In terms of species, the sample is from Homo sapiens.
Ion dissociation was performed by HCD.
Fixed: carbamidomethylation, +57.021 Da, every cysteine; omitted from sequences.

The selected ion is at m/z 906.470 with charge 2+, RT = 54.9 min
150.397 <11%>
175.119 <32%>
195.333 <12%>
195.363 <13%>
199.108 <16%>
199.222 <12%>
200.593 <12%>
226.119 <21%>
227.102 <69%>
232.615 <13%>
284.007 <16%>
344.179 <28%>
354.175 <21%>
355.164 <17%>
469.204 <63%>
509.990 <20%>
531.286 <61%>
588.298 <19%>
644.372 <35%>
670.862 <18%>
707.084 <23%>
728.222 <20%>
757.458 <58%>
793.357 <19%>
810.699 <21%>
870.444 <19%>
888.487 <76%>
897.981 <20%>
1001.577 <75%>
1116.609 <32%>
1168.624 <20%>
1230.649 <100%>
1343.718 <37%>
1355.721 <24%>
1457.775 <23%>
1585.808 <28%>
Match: PQ(deam)QNLNDLMLLQLDR
Estimated probability: 85%
Other candidates: PQQ(deam)NLNDLMLLQLDR, probability 10%
Too few site-determining ions to place the modification firmly.
Elemental formula: C77H130N22O26S | Explained intensity: 67% | Bond coverage: 11 of 14 | From protein: Azurocidin (AZU1, P20160) | Protein positions: 109-123 | Precursor neutral mass: 1810.925 Da | Order taken from the database: P1-Q2, Q12-D14
Peak assignments, taking the likeliest candidate:
175.119 y1
531.286 y4
644.372 y5
757.458 y6
888.487 y7
1001.577 y8
1116.609 y9
1230.649 y10
1343.718 y11
1457.775 y12
1585.808 y13
227.102 b2
355.164 b3
469.204 b4
793.357 b7-18
199.108 a2